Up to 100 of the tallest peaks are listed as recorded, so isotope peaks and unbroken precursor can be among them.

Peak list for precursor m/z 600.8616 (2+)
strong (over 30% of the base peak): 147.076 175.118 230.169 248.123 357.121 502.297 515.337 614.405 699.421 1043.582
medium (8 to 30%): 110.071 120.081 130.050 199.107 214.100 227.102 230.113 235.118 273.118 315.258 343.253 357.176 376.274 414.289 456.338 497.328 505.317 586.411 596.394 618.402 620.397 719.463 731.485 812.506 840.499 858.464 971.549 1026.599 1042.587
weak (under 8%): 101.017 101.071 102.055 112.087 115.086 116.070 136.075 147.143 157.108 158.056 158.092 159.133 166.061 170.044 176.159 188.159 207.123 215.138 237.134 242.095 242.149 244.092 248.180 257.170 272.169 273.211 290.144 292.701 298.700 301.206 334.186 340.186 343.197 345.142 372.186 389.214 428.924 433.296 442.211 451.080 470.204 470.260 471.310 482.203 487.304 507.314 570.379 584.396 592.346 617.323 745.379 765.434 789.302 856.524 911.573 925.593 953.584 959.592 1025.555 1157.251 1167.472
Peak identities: 175.12 y1; 290.14 y2; 389.21 y3; 502.30 y4; 617.32 y5; 745.38 y6; 858.46 y7; 343.25 b1; 456.34 b2; 584.40 b3; 699.42 b4; 812.51 b5; 911.57 b6; 1026.60 b7; 157.11 y1-H2O; 158.09 y1-NH3; 273.12 y2-NH3; 372.19 y3-NH3; 315.26 a1; 592.35 parent-NH3 2+; 357.18 internal IQD; 470.26 internal IQDI; 101.07 imm Q; 112.09 imm R-NH3; 230.17 intact tag
Peptide: (tmt)-IIQDIVDR
Reliability: 0.99
Modifications: a TMT 6/10/11-plex tag on the N-terminus | Elemental formula: C50[13C]4H94N13[15N]O16 | Calculated mass: 1199.7077 Da | Share of listed intensity explained: 37% | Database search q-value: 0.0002 | Order not fixed by the main ion series: none

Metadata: Species sampled: Nematostella vectensis. The sample: material: decellularized mesoglea (extracellular matrix). The digestion used trypsin. The instrument in this experiment was Q Exactive.